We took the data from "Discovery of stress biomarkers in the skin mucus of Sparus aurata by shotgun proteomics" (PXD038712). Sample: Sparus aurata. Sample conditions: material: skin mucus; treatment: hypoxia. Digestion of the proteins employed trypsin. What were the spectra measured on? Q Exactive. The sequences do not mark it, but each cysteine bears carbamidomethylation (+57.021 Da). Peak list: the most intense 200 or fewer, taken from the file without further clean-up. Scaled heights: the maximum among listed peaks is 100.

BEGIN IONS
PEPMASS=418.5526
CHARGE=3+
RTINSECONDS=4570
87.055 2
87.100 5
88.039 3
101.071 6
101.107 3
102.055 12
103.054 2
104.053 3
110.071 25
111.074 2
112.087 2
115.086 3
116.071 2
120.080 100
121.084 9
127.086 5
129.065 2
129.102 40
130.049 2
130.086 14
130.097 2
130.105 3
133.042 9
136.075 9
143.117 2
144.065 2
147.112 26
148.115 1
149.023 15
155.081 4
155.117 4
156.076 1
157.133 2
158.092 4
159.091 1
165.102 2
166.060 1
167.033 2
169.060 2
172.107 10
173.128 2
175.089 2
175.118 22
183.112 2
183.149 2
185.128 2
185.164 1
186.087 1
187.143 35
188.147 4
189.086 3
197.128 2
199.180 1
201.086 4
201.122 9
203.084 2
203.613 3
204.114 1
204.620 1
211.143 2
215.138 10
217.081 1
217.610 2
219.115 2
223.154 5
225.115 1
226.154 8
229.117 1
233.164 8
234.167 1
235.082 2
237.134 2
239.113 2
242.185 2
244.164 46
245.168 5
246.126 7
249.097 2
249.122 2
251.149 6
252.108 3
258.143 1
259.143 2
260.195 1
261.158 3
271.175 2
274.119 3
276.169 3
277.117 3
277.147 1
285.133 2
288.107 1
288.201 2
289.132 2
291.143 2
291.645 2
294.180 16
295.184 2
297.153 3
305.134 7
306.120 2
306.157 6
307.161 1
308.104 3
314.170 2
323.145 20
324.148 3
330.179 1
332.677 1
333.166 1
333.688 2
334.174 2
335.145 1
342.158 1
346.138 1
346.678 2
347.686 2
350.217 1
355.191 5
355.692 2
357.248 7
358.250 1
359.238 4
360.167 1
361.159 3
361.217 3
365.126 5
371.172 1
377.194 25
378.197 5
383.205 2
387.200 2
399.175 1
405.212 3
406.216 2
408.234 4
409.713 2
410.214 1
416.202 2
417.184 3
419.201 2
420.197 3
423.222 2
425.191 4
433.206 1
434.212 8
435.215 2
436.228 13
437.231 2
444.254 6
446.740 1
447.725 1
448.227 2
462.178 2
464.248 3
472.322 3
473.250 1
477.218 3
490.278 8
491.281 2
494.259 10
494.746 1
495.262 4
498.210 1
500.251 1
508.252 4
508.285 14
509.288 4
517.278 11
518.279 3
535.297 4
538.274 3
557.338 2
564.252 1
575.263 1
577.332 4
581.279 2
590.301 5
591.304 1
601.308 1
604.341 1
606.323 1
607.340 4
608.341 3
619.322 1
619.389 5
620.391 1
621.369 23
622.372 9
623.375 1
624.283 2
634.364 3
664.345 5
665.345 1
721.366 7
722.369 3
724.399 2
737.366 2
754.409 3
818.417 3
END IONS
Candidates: {"GQHLPGFCLPK": "99%"}
Modifications: only the fixed ones | Matched intensity: 42% | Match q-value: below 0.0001 | Observed mass: 1252.636 Da | Residues the ladder does not order: G1-Q2
Annotated peaks:
mz,ion
147.112,y1
244.164,y2
357.248,y3
517.278,y4
259.143,y4(2+)
664.345,y5
332.677,y5(2+)
721.366,y6
818.417,y7
409.713,y7(2+)
186.087,b2
323.145,b3
436.228,b4
590.301,b6
737.366,b7
129.102,y1-18
130.086,y1-17
226.154,y2-18
500.251,y4-17
169.060,b2-17
305.134,b3-18
306.120,b3-17
158.092,a2
408.234,a4
365.126,int. GFC
371.172,int. CLP
462.178,int. PGFC
575.263,int. PGFCL
101.071,Q immonium
101.107,K immonium
110.071,H immonium
120.080,F immonium
133.042,C(cam) immonium
111.074,H immonium iso1
121.084,F immonium iso1
148.115,y1 iso1
245.168,y2 iso1
324.148,b3 iso1
358.250,y3 iso1
410.214,y7(2+) iso1
437.231,b4 iso1
518.279,y4 iso1
591.304,b6 iso1
665.345,y5 iso1
722.369,y6 iso1